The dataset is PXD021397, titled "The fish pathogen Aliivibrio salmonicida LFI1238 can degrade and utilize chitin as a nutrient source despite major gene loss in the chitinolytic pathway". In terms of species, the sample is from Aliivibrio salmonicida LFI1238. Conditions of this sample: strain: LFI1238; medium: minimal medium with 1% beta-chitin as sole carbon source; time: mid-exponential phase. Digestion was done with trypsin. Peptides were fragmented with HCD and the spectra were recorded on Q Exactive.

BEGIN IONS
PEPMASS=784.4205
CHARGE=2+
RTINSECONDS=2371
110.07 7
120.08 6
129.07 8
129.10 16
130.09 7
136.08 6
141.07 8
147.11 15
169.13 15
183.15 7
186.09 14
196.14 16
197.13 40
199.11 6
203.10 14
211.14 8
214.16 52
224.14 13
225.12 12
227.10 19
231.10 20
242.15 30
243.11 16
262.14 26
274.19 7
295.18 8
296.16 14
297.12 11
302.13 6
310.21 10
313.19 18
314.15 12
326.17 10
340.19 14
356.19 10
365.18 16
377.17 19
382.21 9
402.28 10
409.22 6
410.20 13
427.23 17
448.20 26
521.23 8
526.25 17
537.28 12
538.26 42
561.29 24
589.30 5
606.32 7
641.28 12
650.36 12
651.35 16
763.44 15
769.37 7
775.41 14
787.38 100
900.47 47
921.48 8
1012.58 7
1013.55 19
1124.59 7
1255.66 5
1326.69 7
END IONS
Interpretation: QLANQILPELADDK, probability 0.99
PTMs: none | Formula: C68H114N18O24 | Precursor mass error: +0.7 ppm | Intensity explained: 75% | Cleavages seen: 11 of 13 | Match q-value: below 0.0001 | Protein: Glucose-6-phosphate isomerase (pgi, B6ELK8) | Taxon: Aliivibrio salmonicida | Measured neutral mass: 1566.826 Da
Assigned peaks: 129.10: y1-H2O; 130.09: y1-NH3; 147.11: y1; 183.15: internal LP-CO; 186.09: internal AN; 199.11: internal PE-CO; 211.14: internal LP; 214.16: a2; 224.14: b2-H2O; 225.12: b2-NH3; 227.10: internal PE; 242.15: b2; 243.11: internal NQ; 262.14: y2; 295.18: b3-H2O; 296.16: b3-NH3; 313.19: b3; 314.15: internal ANQ; 340.19: internal LPE; 356.19: internal NQI; 377.17: y3; 409.22: b4-H2O; 410.20: b4-NH3; 427.23: b4; 448.20: y4; 526.25: internal PELAD; 537.28: b5-H2O; 538.26: b5-NH3; 561.29: y5; 641.28: internal PELADD; 650.36: b6-H2O; 651.35: b6-NH3; 763.44: b7-H2O; 769.37: y7-H2O; 775.41: parent-H2O^2; 787.38: y7; 900.47: y8; 1013.55: y9; 1124.59: y10-NH3; 1255.66: y11; 1326.69: y12